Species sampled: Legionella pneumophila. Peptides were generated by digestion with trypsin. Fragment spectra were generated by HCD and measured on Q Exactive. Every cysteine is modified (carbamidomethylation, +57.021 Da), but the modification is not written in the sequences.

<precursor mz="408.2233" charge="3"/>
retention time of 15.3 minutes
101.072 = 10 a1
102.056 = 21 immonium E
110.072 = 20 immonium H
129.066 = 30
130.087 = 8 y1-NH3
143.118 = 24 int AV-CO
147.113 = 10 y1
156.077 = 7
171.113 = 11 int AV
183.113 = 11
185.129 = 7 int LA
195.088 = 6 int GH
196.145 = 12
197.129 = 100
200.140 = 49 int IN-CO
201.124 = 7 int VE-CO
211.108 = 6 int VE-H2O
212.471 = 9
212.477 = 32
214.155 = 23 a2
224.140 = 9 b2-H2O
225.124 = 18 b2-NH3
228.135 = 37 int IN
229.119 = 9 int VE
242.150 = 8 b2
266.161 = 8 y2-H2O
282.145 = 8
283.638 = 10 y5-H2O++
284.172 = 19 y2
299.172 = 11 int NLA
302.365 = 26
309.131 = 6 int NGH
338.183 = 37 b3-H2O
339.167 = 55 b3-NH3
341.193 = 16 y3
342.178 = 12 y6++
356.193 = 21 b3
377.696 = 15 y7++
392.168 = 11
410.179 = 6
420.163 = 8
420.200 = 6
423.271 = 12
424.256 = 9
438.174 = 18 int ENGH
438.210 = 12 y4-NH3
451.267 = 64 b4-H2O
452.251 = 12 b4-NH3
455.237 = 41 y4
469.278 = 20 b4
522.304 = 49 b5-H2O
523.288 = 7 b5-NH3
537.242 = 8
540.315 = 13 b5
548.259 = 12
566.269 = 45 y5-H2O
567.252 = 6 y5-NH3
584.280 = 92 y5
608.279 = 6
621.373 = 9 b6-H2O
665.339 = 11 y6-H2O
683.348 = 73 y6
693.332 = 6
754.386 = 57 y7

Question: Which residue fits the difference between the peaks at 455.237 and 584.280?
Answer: With a residue mass of 129.043, glutamate (E) matches the gap of 129.043.

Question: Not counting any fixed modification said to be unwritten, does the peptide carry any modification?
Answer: No modification to report.

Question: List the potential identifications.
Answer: QINLAVENGHK (near certain)

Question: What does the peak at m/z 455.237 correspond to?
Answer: m/z 455.237, ion y4, the last 4 residues (NGHK), charge 1+.

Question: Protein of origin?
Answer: Phasin family protein (JBK99_07260, A0AAN5Q3Q8), residues 76 to 86; the same sequence is also encoded elsewhere (other genes: 4).